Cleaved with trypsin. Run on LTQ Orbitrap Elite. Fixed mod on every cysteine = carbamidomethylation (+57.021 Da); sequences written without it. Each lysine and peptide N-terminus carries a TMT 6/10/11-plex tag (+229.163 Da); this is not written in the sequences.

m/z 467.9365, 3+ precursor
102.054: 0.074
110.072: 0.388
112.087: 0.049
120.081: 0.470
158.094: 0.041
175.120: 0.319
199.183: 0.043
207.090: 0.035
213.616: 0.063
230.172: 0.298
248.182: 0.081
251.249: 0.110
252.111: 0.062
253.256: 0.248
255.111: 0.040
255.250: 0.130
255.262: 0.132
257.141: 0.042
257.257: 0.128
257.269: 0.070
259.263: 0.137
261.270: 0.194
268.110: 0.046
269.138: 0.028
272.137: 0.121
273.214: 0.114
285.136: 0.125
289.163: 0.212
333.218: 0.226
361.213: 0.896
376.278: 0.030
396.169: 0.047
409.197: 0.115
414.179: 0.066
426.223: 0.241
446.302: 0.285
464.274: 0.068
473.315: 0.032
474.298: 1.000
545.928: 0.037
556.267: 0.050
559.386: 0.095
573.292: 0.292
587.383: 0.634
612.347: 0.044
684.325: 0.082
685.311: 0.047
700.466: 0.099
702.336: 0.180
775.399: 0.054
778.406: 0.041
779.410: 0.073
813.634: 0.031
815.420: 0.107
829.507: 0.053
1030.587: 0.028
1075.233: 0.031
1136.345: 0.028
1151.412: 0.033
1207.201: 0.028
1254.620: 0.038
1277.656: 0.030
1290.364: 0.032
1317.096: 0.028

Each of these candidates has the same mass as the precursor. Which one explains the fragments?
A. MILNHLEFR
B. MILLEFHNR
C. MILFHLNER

B fits best.

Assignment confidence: confident, 99%
Fragment ions: 175.120 y1 +R, 289.163 y2 +N, 426.223 y3 +H, 213.616 y3 2+, 573.292 y4 +F, 702.336 y5 +E, 815.420 y6 +L, 361.213 b1 +M, 474.298 b2 +I, 587.383 b3 +L, 700.466 b4 +L, 829.507 b5 +E, 158.094 y1-NH3, 272.137 y2-NH3, 409.197 y3-NH3, 556.267 y4-NH3, 684.325 y5-H2O, 685.311 y5-NH3, 333.218 a1, 446.302 a2, 559.386 a3, 252.111 int(HN), 257.141 int(FH-CO), 285.136 int(FH), 396.169 int(EFH-H2O), 414.179 int(EFH), 102.054 imm E, 110.072 imm H, 112.087 imm R-NH3, 120.081 imm F, 230.172 whole tag